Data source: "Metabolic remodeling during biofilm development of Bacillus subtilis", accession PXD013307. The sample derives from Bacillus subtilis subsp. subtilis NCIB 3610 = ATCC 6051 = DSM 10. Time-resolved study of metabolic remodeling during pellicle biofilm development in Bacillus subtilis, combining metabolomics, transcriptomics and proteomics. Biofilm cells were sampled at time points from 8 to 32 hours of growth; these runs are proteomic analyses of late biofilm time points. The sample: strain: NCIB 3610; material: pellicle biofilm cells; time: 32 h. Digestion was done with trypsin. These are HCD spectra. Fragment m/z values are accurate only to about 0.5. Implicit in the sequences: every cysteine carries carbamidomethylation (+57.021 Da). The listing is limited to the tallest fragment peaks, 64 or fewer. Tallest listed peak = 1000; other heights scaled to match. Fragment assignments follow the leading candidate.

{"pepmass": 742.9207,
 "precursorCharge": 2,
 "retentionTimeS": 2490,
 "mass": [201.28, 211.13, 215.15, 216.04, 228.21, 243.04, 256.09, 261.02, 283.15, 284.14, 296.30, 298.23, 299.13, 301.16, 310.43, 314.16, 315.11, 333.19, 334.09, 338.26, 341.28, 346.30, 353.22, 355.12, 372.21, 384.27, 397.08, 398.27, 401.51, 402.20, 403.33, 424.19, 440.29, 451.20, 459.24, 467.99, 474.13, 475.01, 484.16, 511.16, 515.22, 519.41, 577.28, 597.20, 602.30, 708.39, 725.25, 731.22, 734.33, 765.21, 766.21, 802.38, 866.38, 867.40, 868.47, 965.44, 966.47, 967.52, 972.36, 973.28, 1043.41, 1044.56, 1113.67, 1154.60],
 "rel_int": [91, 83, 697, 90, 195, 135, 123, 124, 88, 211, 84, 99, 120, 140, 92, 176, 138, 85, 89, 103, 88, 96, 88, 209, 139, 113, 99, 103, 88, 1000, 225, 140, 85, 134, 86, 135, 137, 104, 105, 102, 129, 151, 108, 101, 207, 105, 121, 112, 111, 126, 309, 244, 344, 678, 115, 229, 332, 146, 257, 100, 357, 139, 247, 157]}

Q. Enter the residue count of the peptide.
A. Number of residues: 15.

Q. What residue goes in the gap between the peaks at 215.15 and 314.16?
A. That is a gap of 99.01, so it matches valine (V) (residue mass 99.07).

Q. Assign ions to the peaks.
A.
- 215.15: b2
- 314.16: b3
- 402.20: y4
- 403.33: y4 iso1
- 424.19: b4-18
- 515.22: y5
- 602.30: y6
- 731.22: y7
- 802.38: y8
- 866.38: b9-17
- 972.36: y10
- 973.28: y10 iso1
- 1043.41: y11
- 1044.56: y11 iso1
- 1154.60: y12-17

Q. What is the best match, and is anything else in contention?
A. TLVQAGLAESLPGTK, probability 0.99

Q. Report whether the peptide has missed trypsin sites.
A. Missed sites: 0.

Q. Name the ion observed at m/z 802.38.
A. Identity of m/z 802.38: y8 - the last 8 residues (AESLPGTK), charge 1+.

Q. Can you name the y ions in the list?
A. y4, y5, y6, y7, y8, y10 and y11.

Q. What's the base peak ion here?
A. m/z 402.20, ion y4, the last 4 residues (PGTK), charge 1+.